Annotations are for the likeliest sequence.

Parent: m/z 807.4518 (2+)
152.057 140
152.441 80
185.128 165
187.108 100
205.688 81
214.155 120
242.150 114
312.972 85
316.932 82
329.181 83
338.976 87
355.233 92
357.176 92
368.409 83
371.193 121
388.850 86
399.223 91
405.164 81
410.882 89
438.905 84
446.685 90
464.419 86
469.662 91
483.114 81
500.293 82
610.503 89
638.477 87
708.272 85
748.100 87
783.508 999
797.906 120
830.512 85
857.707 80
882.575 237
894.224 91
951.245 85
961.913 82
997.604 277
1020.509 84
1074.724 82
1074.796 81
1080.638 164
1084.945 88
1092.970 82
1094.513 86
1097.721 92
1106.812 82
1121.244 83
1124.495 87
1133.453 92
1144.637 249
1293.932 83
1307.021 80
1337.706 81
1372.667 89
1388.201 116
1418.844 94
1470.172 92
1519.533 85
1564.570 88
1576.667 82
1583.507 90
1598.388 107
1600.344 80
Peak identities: [(783.51, "y7"), (882.58, "y8 +V"), (997.60, "y9 +D"), (1144.64, "y10 +M(+15.99)"), (185.13, "b2 +LA"), (371.19, "b4 +AD"), (1080.64, "y10-CH4SO"), (357.18, "internal AADV")]
Likeliest peptide: LAADVM(+15.99)DVPTLIIAR
Chance of being right: 90%
Modifications: oxidation on M6 | Elemental formula: C71H124N18O22S | Calculated mass: 1612.8858 Da | Intensity explained: 32% | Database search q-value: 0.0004 | Source protein: isocitrate lyase (CHLRE_06g282800v5, A8J244) | Species: Chlamydomonas reinhardtii | Measured neutral mass: 1612.889 Da | Residues whose order the peaks leave open: L1-A2, A3-D4, P9-R15

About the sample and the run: The sample analysed here came from Chlamydomonas reinhardtii. Experimental condition: material: soluble secretome of mating gametes; extract: SDS-PAGE gel slice, tryptic digest. Digest: trypsin. Run on Orbitrap Fusion.